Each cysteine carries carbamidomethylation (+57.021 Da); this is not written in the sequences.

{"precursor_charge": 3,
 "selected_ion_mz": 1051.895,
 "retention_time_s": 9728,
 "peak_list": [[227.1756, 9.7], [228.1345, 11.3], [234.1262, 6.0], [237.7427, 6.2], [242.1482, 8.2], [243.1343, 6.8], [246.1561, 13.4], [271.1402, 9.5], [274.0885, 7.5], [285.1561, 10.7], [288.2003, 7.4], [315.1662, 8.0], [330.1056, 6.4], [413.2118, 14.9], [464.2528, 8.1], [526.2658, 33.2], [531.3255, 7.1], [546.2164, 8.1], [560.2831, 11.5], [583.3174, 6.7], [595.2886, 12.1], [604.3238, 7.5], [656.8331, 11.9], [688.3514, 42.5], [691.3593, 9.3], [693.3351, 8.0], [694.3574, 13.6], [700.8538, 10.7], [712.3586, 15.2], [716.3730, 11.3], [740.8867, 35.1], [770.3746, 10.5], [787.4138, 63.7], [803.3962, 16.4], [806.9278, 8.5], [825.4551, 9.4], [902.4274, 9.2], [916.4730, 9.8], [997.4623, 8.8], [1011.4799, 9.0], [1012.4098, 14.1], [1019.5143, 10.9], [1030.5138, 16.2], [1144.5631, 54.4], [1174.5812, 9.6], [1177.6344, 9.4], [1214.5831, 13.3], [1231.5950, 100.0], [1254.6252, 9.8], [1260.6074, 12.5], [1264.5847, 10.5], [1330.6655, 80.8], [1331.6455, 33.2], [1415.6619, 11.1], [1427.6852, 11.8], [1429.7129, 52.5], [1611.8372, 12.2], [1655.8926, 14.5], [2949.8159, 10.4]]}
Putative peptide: AAAAQFQVPWLESVLIVVSNNIDEEALAR
Posterior probability: 0.99
Elemental formula: C142H225N37O44 | Calculated mass: 3152.6506 Da | Cleavages seen: 15 of 28 | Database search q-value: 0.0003 | Neutral mass: 3152.663 Da | Residues the ladder does not order: P9-V14, D23-L27, A28-R29
Fragment ions: 227.1756 int(LI), 228.1345 int(QV), 243.1343 int(LE), 246.1561 y2, 271.1402 int(AAQ), 285.1561 b4, 413.2118 b5, 526.2658 int(PWLE), 560.2831 b6, 656.8331 y12-18(2+), 688.3514 b7, 770.3746 b8-17, 787.4138 b8, 803.3962 y7, 916.4730 y8, 1030.5138 y9, 1144.5631 y10, 1214.5831 y11-17, 1231.5950 y11, 1330.6655 y12, 1429.7129 y13, 1611.8372 b15, 1655.8926 y15

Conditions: The sample was prepared from Homo sapiens. Cleavage enzyme: trypsin. Instrument used: Q Exactive Plus. Fragmentation used: HCD.